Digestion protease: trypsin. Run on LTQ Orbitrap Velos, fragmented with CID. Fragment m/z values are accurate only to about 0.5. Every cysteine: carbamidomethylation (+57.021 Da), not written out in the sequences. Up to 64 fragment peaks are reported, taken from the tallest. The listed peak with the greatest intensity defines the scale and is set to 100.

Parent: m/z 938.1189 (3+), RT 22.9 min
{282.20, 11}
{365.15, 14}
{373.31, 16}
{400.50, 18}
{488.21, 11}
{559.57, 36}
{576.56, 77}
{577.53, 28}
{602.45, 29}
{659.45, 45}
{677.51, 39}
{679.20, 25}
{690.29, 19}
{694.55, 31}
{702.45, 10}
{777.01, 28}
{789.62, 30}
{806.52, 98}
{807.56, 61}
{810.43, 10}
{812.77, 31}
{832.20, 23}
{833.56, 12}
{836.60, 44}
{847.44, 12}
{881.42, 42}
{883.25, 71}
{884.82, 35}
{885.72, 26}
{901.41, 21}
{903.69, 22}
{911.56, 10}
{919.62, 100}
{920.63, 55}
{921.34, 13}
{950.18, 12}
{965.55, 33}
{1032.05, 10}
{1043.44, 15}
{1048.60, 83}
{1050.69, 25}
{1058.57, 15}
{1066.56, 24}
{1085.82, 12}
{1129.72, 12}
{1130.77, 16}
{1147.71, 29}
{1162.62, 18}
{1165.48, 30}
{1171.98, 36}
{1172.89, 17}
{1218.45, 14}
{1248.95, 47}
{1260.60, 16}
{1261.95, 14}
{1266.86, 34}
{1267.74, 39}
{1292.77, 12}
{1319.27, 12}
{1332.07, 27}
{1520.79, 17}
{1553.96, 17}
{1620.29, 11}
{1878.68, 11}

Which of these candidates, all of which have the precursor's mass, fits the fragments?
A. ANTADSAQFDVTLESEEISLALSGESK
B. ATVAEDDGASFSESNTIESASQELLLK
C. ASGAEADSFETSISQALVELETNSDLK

ASGAEADSFETSISQALVELETNSDLK, option C. A count of matched b and y ions gives 0 for A, 5 for B and 13 for C.

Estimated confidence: very high, 99%
Ions assigned: 576.56: y5; 577.53: y5 13C; 602.45: b7; 659.45: y6-H2O; 677.51: y6; 777.01: b16²⁺; 806.52: y7; 807.56: y7 13C; 833.56: b17²⁺; 836.60: b9; 883.25: b18²⁺; 919.62: y8; 920.63: y8 13C; 965.55: b10; 1048.60: y9; 1066.56: b11; 1129.72: y10-H2O; 1130.77: y10-NH3; 1147.71: y10